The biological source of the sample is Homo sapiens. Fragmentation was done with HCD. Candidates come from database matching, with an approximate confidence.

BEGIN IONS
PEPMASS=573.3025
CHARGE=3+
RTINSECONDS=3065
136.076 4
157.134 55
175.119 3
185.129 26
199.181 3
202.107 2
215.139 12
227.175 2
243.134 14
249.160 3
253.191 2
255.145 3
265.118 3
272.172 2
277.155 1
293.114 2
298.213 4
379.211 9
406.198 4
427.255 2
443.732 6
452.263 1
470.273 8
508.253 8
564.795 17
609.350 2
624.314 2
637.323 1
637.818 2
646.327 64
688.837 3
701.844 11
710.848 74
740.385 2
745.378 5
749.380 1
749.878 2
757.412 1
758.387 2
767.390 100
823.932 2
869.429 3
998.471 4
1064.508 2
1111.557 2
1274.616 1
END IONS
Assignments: y1 +R (175.119); y2 +P (272.172); y4 +PT (470.273); y6 +MR (757.412); y6²⁺ (379.211); y7²⁺ +E (443.732); y8²⁺ +E (508.253); y9²⁺ +L (564.795); y10²⁺ +Y (646.327); y11²⁺ +E (710.848); y12²⁺ +I (767.390); y13²⁺ +I (823.932); b2 +AI (185.129); b3 +I (298.213); b4 +E (427.255); y2-NH3 (255.145); y4-H2O (452.263); y5-NH3 (609.350); y6-NH3 (740.385); y7-NH3 (869.429); y8-NH3 (998.471); y9-NH3 (1111.557); y10-NH3 (1274.616); y10-H2O²⁺ (637.323); y10-NH3²⁺ (637.818); y11-H2O²⁺ (701.844); y12-H2O²⁺ (758.387); a2 (157.134); internal II-CO (199.181); internal IE-CO (215.139); internal II (227.175); internal IE (243.134); internal YL-CO (249.160); internal EY-CO (265.118); internal YL (277.155); internal EY (293.114); internal IEY (406.198); imm(Y) (136.076)
Proposed peptide: AIIEYLEEMRPTPR
Estimated confidence: 0.99
Chemical formula: C76H124N20O23S
Precursor error: -0.7 ppm
Share of listed intensity explained: 96%
Residues the ladder does not order: M9-R10, P11-T12